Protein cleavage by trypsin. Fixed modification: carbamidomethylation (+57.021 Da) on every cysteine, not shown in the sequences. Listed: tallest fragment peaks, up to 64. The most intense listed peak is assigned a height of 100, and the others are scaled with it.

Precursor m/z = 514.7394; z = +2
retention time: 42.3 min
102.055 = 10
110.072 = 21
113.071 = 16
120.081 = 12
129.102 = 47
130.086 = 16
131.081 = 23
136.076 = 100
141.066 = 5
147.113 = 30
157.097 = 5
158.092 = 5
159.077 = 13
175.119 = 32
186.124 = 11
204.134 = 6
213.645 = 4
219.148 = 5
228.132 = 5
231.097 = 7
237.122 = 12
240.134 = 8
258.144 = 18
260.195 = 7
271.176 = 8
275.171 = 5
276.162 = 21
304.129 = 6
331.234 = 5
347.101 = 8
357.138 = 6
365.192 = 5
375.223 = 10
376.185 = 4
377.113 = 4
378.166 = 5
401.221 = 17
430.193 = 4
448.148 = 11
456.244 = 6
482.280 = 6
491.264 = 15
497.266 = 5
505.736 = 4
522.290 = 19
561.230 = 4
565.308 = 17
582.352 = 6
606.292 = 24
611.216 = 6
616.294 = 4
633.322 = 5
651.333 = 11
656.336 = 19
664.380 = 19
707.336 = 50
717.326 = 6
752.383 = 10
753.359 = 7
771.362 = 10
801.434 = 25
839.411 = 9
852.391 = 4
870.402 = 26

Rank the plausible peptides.
GTYTDCAIK
Confidence in the match: 99%

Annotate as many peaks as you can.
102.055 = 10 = unknown
110.072 = 21 = unknown
113.071 = 16 = unknown
120.081 = 12 = unknown
129.102 = 47 = y1-H2O+
130.086 = 16 = y1-NH3+
131.081 = 23 = a2+
136.076 = 100 = Imm-Y
141.066 = 5 = b2-H2O+
147.113 = 30 = y1+
157.097 = 5 = unknown
158.092 = 5 = unknown
159.077 = 13 = b2+
175.119 = 32 = unknown
186.124 = 11 = unknown
204.134 = 6 = unknown
213.645 = 4 = unknown
219.148 = 5 = unknown
228.132 = 5 = unknown
231.097 = 7 = unknown
237.122 = 12 = unknown
240.134 = 8 = unknown
258.144 = 18 = unknown
260.195 = 7 = y2+
271.176 = 8 = unknown
275.171 = 5 = unknown
276.162 = 21 = unknown
304.129 = 6 = b3-H2O+
331.234 = 5 = y3+
347.101 = 8 = internal-DCA
357.138 = 6 = unknown
365.192 = 5 = unknown
375.223 = 10 = unknown
376.185 = 4 = unknown
377.113 = 4 = internal-TDC
378.166 = 5 = unknown
401.221 = 17 = unknown
430.193 = 4 = unknown
448.148 = 11 = internal-TDCA
456.244 = 6 = unknown
482.280 = 6 = unknown
491.264 = 15 = y4+
497.266 = 5 = unknown
505.736 = 4 = precursor-H2O++
522.290 = 19 = unknown
561.230 = 4 = unknown
565.308 = 17 = unknown
582.352 = 6 = unknown
606.292 = 24 = y5+
611.216 = 6 = unknown
616.294 = 4 = unknown
633.322 = 5 = unknown
651.333 = 11 = unknown
656.336 = 19 = unknown
664.380 = 19 = unknown
707.336 = 50 = y6+
717.326 = 6 = unknown
752.383 = 10 = unknown
753.359 = 7 = unknown
771.362 = 10 = unknown
801.434 = 25 = unknown
839.411 = 9 = unknown
852.391 = 4 = y7-H2O+
870.402 = 26 = y7+
Probably mixed in: VGKEDSSSTEFVEK, charge 3, m/z 514.58; its peaks: b2+ 157.097, y3+ 375.223, y4+ 522.290, b6+ 616.294, y5+ 651.333, y6+ 752.383, y7+ 839.411